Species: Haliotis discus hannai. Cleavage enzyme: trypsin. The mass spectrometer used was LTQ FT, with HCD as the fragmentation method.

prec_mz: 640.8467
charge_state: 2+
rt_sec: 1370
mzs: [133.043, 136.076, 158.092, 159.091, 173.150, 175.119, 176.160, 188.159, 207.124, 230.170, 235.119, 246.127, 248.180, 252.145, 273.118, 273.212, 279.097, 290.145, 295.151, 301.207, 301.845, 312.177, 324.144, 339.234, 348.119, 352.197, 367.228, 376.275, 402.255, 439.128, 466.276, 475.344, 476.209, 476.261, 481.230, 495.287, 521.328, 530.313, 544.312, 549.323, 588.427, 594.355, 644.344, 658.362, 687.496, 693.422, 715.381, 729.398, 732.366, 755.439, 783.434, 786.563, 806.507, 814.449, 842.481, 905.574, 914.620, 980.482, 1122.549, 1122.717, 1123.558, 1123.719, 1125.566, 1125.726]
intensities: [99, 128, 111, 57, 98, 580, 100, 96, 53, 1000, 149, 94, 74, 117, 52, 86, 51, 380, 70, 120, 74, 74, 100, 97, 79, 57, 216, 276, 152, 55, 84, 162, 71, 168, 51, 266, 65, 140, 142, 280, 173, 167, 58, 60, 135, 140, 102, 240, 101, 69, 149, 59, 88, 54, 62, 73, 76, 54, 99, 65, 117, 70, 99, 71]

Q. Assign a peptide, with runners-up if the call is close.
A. [+229.1629]-ATFPHWHR
Chance of being right: 99%
Other contenders: none close

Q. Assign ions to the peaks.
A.
175.119: y1
312.177: y2
732.366: y5
980.482: y7
301.207: b1
402.255: b2
549.323: b3
783.434: b5
158.092: y1-NH3
295.151: y2-NH3
481.230: y3-NH3
273.212: a1
521.328: a3
755.439: a5
159.091: immonium W
230.170: whole tag

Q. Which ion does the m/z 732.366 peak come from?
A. At m/z 732.366 the ion is y5, which denotes the last 5 residues (PHWHR), charge 1+.

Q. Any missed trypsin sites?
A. No.

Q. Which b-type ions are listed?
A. b1, b2, b3 and b5.

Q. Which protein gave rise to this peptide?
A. Hemocyanin type 2 (A0A7R6MNQ8), residues 464 to 471 (not unique: other genes encoding it, 1).